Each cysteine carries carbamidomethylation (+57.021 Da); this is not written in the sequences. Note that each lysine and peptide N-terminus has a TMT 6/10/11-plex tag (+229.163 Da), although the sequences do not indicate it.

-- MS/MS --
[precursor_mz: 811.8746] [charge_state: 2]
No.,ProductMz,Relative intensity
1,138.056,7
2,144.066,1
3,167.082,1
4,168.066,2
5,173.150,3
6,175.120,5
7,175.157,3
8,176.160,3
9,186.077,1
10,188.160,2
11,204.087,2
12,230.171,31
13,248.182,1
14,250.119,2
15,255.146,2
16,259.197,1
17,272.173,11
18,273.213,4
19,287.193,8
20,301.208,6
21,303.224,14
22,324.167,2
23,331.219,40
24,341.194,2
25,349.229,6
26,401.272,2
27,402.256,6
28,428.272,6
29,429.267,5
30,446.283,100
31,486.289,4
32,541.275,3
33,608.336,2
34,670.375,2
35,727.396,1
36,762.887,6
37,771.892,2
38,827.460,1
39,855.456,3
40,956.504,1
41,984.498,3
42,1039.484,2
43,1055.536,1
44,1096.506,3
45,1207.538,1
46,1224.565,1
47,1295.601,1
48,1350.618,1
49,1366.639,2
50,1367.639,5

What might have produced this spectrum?
AQGPSGQEAES[Phospho]PR
Match confidence: 99%

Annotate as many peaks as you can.
230.171 (cleaved tag) | 272.173 (y2) | 301.208 (b1) | 762.887 (p-H3PO4^2) | 429.267 (b2) | 175.120 (y1) | 273.213 (a1) | 486.289 (b3) | 984.498 (b8) | 541.275 (y5-H3PO4) | 1096.506 (y11-H3PO4) | 855.456 (b7) | 401.272 (a2) | 341.194 (y3-H3PO4) | 255.146 (y2-NH3) | 670.375 (b5) | 1039.484 (y10-H3PO4) | 727.396 (b6) | 1055.536 (b9) | 827.460 (a7) | 1224.565 (y12-H3PO4) | 956.504 (a8)

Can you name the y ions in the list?
y1 and y2.

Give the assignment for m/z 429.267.
What appears at m/z 429.267 is b2, namely the first 2 residues (AQ), charge 1+.